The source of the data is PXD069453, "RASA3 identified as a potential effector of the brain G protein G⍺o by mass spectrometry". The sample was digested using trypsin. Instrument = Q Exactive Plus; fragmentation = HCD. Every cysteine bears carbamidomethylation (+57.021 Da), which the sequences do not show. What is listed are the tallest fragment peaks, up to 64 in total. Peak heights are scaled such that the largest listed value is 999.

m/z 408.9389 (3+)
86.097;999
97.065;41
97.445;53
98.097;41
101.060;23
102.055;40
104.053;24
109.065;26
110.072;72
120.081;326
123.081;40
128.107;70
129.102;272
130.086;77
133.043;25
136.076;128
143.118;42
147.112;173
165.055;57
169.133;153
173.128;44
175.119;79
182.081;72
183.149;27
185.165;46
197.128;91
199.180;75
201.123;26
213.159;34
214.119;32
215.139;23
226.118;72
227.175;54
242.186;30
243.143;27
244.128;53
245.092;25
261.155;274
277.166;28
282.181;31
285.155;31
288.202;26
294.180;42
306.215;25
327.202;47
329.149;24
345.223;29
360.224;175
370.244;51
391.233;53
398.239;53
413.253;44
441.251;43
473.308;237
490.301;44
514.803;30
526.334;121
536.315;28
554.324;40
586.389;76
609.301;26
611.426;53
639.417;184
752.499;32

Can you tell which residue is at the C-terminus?
Lysine [K].

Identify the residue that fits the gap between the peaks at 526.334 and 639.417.
The separation is 113.083, consistent with leucine or isoleucine (L/I) at residue mass 113.084.

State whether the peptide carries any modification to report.
No modification to report.

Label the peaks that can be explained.
86.10 is immonium L/I | 129.10 is y1-H2O | 130.09 is y1-NH3 | 147.11 is y1 | 185.17 is internal LV-CO | 199.18 is internal LI-CO | 213.16 is internal LV | 214.12 is internal VN | 227.18 is internal LI | 242.19 is b2 | 243.14 is y2-H2O | 244.13 is y2-NH3 | 261.16 is y2 | 282.18 is b3-NH3 | 285.16 is internal GLGG | 327.20 is internal LVN | 360.22 is y3 | 473.31 is y4 | 526.33 is b6 | 586.39 is y5 | 611.43 is a7 | 639.42 is b7 | 752.50 is b8

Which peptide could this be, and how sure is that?
#1 LKGLGGLILVNK [99%]

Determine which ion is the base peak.
m/z 86.097, ion immonium L/I, the immonium ion of leucine or isoleucine.

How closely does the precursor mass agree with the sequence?
The error is -1.4 ppm relative to the theoretical m/z of 408.9395.